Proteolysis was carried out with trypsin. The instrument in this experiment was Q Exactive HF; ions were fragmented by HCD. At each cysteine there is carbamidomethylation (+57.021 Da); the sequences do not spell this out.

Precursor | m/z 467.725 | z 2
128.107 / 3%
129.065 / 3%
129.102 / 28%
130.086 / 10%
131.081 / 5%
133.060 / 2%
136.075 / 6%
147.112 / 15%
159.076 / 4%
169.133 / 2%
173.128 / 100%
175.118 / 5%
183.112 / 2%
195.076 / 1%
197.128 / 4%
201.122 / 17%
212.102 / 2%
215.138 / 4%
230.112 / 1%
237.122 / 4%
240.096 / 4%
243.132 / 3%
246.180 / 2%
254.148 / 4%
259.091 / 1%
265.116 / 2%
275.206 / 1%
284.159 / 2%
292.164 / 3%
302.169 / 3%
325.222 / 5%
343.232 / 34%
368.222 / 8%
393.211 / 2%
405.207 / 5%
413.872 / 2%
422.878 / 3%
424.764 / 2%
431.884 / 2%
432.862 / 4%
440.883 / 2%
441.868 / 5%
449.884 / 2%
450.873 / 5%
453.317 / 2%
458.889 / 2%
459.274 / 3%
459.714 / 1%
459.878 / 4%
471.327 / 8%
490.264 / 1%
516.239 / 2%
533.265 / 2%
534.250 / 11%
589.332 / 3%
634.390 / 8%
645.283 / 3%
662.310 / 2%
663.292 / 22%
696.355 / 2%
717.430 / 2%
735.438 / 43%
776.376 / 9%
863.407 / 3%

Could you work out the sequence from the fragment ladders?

Precursor neutral mass is 933.435 Da (m/z 467.725, charge state 2+).

We read the y series from the C-terminus, starting from water plus a proton (19.018):
y1 175.118: +156.100 = R
y3 405.207: +230.089 = a gap consistent with E + T, or M + V
y4 534.250: +129.043 = a mass that would fit E
y5 663.292: +129.042 = E
y6 776.376: +113.084 = L/I
y7 863.407: +87.031 = S
Interval from the last y ion to the full peptide (MH+): 71.04 = A

Result: ASLE(129.043 Da)(230.089 Da)R, incomplete where a mass is shown. L is written for L/I.

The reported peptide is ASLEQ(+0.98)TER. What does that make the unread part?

Q(+0.98) accounts for the 129.043 gap (calc. 129.043).
TE accounts for the 230.089 gap (calc. 230.090).
Calculated mass 933.440 Da; observed 933.435 Da.

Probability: 99%
Peak labels:
131.081: a2
159.076: b2
175.118: y1
254.148: b3-H2O
405.207: y3
516.239: y4-H2O
534.250: y4
645.283: y5-H2O
663.292: y5
776.376: y6
863.407: y7